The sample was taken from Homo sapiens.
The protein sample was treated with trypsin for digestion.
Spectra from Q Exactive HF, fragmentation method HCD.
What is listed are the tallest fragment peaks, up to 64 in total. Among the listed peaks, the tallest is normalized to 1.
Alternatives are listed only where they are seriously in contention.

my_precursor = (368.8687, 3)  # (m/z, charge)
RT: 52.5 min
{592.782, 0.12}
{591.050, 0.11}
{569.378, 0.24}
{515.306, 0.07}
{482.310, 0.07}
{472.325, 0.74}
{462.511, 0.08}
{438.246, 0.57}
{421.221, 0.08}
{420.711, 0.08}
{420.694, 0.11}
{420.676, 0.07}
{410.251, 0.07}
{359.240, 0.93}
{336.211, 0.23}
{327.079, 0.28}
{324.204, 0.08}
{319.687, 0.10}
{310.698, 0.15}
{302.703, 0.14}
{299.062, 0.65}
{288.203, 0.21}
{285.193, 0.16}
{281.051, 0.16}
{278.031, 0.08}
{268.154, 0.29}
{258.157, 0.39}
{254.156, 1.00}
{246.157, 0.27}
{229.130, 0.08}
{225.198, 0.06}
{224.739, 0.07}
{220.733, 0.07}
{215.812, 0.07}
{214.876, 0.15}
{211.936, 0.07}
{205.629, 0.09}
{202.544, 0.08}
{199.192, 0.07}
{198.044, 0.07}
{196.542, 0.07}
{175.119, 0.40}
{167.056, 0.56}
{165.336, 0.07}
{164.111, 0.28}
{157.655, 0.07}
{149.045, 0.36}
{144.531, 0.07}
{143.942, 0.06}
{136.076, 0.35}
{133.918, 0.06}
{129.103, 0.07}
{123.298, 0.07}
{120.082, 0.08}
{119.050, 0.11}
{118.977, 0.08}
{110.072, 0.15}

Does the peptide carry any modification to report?
Yes, record phosphorylation on T4.

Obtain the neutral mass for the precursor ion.
Mass (neutral) 1103.584 Da, computed as (m/z − 1.00728) × 3.

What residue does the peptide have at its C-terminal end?
Arginine (R)

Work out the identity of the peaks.
y1 175.119
y2 288.203
y3 359.240
y4 472.325
y5 569.378
y5++ 285.193
b2 258.157
b4-H3PO4 438.246
b5-H3PO4++ 268.154
precursor-H3PO4+++ 336.211

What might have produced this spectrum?
RTPT[Phospho]PLALR (good); alternatively RT[Phospho]PTPLALR (speculative)
Too few site-determining ions to place the modification firmly.

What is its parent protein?
Ankyrin-1 (ANK1, P16157), residues 1377 to 1385.

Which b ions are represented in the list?
b2.

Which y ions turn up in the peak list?
y1, y2, y3, y4 and y5.

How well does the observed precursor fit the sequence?
Computed m/z 368.8690, giving -0.9 ppm error.